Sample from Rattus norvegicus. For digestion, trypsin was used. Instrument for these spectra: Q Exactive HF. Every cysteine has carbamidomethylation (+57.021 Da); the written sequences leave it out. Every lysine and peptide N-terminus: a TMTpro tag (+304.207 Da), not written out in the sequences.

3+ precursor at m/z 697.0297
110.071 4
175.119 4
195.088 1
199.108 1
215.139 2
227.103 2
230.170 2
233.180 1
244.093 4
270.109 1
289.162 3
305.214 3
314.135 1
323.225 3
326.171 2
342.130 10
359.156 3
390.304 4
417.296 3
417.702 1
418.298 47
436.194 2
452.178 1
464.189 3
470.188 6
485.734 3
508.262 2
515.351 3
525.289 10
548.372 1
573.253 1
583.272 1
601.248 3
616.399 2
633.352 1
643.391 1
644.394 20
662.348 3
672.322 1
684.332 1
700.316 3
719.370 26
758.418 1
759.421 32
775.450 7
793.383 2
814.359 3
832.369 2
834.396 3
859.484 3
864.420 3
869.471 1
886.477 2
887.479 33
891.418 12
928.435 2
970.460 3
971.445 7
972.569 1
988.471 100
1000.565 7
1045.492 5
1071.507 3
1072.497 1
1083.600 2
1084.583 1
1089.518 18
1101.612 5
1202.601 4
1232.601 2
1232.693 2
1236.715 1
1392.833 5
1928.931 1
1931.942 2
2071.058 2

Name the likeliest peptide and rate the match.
{"LPEDQLTPGDGHHVNR": "very high"}

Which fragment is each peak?
mz,ion
110.071,H immonium
175.119,y1
195.088,internal GH
199.108,internal TP
215.139,internal LT
227.103,internal PE
244.093,internal DQ
270.109,internal PGD
289.162,y2
305.214,intact tag
342.130,internal PED
390.304,a1
417.702,y7^2+
418.298,b1
464.189,internal PGDGH
470.188,internal PEDQ
485.734,y9-H2O^2+
508.262,y4-NH3
515.351,b2
525.289,y4
583.272,internal PEDQL
601.248,internal PGDGHH
616.399,a3
644.394,b3
662.348,y5
719.370,y6
759.421,b4
834.396,y7
859.484,a5
869.471,b5-H2O
887.479,b5
891.418,y8
970.460,y9-H2O
971.445,y9-NH3
972.569,a6
988.471,y9
1000.565,b6
1071.507,y10-H2O
1072.497,y10-NH3
1083.600,b7-H2O
1084.583,b7-NH3
1089.518,y10
1101.612,b7
1202.601,y11

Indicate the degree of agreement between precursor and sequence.
The calculated m/z equals 697.0297; accordingly, the error equals 0.0 ppm.